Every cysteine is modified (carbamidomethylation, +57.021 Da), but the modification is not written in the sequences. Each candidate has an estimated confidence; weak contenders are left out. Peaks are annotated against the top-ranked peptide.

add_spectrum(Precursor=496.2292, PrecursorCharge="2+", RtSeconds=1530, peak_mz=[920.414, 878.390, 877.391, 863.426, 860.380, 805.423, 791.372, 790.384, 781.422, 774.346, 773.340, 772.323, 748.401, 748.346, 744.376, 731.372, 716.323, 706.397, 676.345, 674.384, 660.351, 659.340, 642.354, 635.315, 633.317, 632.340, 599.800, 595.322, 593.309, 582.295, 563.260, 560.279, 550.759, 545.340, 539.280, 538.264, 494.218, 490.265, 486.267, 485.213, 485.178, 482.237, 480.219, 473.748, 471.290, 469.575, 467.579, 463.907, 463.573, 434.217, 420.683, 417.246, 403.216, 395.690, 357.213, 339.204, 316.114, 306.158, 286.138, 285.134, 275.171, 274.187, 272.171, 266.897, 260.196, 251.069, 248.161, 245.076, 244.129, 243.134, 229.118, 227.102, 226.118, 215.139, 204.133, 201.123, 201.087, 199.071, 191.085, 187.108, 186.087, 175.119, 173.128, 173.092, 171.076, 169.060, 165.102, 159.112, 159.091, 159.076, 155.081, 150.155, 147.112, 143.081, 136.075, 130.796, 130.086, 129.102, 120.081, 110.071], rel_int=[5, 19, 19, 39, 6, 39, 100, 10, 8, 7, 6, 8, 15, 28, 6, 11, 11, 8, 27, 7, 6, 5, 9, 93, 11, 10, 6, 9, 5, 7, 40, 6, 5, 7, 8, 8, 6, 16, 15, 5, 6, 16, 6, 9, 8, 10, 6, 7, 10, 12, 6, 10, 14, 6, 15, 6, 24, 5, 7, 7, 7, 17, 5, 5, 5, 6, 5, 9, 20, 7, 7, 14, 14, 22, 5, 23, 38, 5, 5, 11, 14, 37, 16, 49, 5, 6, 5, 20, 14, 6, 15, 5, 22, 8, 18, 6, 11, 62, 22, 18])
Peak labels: 175.119 [y1+], 306.158 [y2+], 434.217 [y3+], 563.260 [y4+], 676.345 [y5+], 791.372 [y6+], 920.414 [y7+], 201.087 [b2+], 316.114 [b3+], 774.346 [y6-NH3+], 173.092 [a2+]
Proposed sequence: AEDIEQMR (very strong)
Mods: none | Monoisotopic mass: 990.4440 Da | Explained intensity: 24% | Bonds covered: 7 of 7 | Species: Homo sapiens | Observed mass: 990.444 Da

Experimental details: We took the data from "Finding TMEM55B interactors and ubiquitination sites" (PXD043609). Organism: Homo sapiens. Recorded for this sample: strain: U2OS; material: cells; genotype: overexpression of TMEM55B-GFP; extract: GFP immunoprecipitation, gel bands. Digestion protease: trypsin. These are HCD spectra acquired on Orbitrap Fusion Lumos.